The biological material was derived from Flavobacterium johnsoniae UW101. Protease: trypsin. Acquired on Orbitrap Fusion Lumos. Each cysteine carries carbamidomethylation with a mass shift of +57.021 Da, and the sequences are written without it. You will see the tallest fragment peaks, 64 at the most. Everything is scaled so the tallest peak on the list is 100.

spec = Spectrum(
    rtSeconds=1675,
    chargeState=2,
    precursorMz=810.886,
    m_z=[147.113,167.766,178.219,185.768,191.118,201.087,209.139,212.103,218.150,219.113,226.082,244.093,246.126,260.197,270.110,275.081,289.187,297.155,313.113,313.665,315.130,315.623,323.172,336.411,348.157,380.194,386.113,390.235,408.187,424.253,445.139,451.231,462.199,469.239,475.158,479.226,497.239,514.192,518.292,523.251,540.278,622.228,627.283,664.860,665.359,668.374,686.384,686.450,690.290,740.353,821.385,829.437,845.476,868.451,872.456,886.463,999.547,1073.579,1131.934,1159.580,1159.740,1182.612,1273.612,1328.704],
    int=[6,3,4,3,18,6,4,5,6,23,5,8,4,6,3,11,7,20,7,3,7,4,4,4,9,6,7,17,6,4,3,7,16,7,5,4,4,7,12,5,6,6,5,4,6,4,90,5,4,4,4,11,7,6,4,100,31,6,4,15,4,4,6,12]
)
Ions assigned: [(147.113, "y1"), (191.118, "a2"), (201.087, "internal-AE"), (218.150, "y2"), (219.113, "b2"), (226.082, "internal-EN-H2O"), (244.093, "internal-EN"), (275.081, "internal-NC"), (289.187, "y3"), (297.155, "internal-PAQ"), (315.130, "internal-AEN"), (348.157, "b3"), (390.235, "y4"), (462.199, "b4"), (469.239, "internal-PAQTA"), (475.158, "internal-AENC"), (518.292, "y5"), (540.278, "internal-PAQTAA"), (622.228, "b5"), (668.374, "y7-H2O"), (686.384, "y7"), (829.437, "y8"), (868.451, "y9-H2O"), (886.463, "y9"), (999.547, "y10"), (1159.580, "y11"), (1273.612, "y12")]
Peptide call: FAENCIGE[Methyl]PAQTAAK
Probability: 90%
Modifications: methylation on E8
Elemental formula: C69H109N19O24S
Theoretical neutral mass: 1619.7614 Da
Taxon: Flavobacterium johnsoniae
Stretches of unproven order: F1-A2, P9-A10